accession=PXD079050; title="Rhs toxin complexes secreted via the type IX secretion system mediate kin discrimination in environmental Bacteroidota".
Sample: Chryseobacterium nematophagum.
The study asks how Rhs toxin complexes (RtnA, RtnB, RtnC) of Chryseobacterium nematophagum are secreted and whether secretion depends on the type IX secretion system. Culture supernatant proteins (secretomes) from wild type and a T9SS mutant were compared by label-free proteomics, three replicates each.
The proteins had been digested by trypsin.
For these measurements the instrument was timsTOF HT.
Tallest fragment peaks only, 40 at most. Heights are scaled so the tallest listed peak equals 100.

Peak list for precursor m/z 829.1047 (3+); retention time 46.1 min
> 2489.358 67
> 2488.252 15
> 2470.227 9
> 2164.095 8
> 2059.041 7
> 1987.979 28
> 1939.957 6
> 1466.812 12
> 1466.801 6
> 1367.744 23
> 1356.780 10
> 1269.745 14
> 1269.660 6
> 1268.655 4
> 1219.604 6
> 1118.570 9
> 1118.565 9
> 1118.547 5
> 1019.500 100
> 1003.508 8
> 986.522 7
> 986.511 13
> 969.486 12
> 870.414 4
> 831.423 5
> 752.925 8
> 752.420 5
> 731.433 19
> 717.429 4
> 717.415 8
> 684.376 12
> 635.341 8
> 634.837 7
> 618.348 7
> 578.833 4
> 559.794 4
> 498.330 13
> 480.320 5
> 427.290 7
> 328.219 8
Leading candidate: TLIVAPQTAGC(+57.02)VGVVPM(+15.99)QC(+57.02)LQVK (90%)
Calculated mass: 2484.2903 Da
Error: +0.8 ppm
Intensity explained: 44%
Cleavages seen: 7 of 22
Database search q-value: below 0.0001
Taxon: Chryseobacterium nematophagum
Precursor neutral mass: 2484.292 Da
What each peak is: b3 (328.22) | b4 (427.29) | b5-H2O (480.32) | b5 (498.33) | y9 2+ (559.79) | y15 2+ (831.42) | y8 (1019.50) | y9 (1118.57) | b13 (1268.66) | b13 iso1 (1269.66) | b14 (1367.74) | b15 (1466.80) | y18 (1987.98) | y19 (2059.04)